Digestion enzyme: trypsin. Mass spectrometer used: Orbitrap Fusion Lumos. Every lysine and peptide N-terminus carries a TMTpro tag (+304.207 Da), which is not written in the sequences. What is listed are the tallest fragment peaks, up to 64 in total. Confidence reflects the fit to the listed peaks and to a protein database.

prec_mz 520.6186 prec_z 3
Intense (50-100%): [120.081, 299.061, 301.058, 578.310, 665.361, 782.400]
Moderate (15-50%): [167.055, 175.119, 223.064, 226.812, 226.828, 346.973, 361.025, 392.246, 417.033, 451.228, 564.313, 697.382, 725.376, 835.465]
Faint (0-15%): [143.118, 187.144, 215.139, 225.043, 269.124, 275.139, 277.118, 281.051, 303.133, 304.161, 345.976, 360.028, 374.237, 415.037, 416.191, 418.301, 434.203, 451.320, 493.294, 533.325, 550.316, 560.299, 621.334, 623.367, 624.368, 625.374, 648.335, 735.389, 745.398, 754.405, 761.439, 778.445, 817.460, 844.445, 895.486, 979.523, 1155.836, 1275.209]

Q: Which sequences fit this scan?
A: SEGFGITLFER (almost certain, 99%)

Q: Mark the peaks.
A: 175.119 (y1), 304.161 (y2), 451.228 (y3), 564.313 (y4), 665.361 (y5), 778.445 (y6), 835.465 (y7), 392.246 (b1), 578.310 (b3), 725.376 (b4), 782.400 (b5), 895.486 (b6), 434.203 (y3-NH3), 648.335 (y5-NH3), 817.460 (y7-H2O), 560.299 (b3-H2O), 493.294 (a2), 550.316 (a3), 697.382 (a4), 754.405 (a5), 187.144 (int. IT-CO), 215.139 (int. IT), 277.118 (int. FE), 120.081 (Imm-F)

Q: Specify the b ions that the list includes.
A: b1, b3, b4, b5 and b6.